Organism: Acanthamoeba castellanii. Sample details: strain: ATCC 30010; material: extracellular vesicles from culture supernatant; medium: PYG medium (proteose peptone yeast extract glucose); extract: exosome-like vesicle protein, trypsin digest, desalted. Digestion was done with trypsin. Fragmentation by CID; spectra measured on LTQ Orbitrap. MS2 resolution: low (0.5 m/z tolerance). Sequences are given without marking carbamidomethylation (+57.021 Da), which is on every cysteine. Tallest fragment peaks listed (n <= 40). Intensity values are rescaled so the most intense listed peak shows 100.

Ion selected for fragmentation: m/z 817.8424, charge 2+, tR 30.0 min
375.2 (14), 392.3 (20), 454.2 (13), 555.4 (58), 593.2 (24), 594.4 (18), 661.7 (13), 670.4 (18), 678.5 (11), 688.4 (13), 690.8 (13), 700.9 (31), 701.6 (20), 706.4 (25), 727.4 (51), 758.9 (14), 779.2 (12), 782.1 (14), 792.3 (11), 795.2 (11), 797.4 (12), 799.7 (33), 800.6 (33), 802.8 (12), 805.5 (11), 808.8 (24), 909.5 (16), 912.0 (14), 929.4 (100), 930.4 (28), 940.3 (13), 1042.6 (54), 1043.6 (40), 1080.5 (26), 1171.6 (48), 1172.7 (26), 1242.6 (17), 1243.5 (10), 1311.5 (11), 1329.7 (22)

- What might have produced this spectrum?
  AYASAEIDSGDYGCR (99%)

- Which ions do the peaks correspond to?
  y3 (392.3); y4 (555.4); y5 (670.4); y6 (727.4); y8 (929.4); y9 (1042.6); y10 (1171.6); y11 (1242.6); y12 (1329.7); y13²⁺ (700.9); b6 (593.2); b7 (706.4); b11 (1080.5); y7-NH3 (797.4); y12-H2O (1311.5); b7-H2O (688.4); b4-H2O or y3-NH3 (375.2); prec-H2O²⁺ (808.8); y8 13C (930.4); y9 13C (1043.6); y10 13C (1172.7)

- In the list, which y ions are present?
  y3, y4, y5, y6, y8, y9, y10, y11, y12 and y13.

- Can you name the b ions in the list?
  b6, b7 and b11.

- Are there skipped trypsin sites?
  None present.